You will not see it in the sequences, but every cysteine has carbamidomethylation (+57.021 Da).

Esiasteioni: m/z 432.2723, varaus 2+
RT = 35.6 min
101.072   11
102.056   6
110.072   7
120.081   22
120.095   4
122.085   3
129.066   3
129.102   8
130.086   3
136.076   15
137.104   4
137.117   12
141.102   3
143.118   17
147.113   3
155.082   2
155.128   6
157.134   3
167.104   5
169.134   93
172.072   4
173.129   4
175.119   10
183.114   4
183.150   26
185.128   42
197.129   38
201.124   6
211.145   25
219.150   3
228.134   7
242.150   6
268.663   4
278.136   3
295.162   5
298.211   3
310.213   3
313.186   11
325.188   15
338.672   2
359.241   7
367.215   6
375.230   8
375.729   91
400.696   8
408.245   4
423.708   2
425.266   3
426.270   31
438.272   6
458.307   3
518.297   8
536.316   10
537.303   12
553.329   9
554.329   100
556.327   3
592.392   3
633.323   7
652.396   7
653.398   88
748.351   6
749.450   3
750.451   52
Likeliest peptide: LPVQLQR[+10.0083] (98%)
PTMs: a heavy SILAC label on R7
Elemental formula: C32[13C]6H68N8[15N]4O10
Error: +4.2 ppm
Matched intensity: 73%
Observed mass: 862.530 Da
Order not fixed by the main ion series: none
Peak annotations:
- 101.072: imm Q
- 169.134: internal PV-CO
- 183.150: a2
- 185.128: y1
- 197.129: internal PV
- 211.145: b2
- 228.134: internal VQ
- 242.150: internal QL
- 310.213: b3
- 313.186: y2
- 325.188: internal PVQ
- 367.215: y6-NH3 2+
- 375.729: y6 2+
- 426.270: y3
- 438.272: b4
- 536.316: y4-H2O
- 537.303: y4-NH3
- 554.329: y4
- 653.398: y5
- 750.451: y6

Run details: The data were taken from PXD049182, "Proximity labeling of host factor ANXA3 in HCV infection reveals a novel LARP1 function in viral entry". Recorded for this sample: organism: Homo sapiens; hepatitis C virus; strain: Huh7.5; material: cell lysate streptavidin pull-down; extract: biotinylated proteins, streptavidin enrichment, in-gel trypsin digest. Cleaved with trypsin. Peptides were fragmented with HCD and the spectra were recorded on Q Exactive.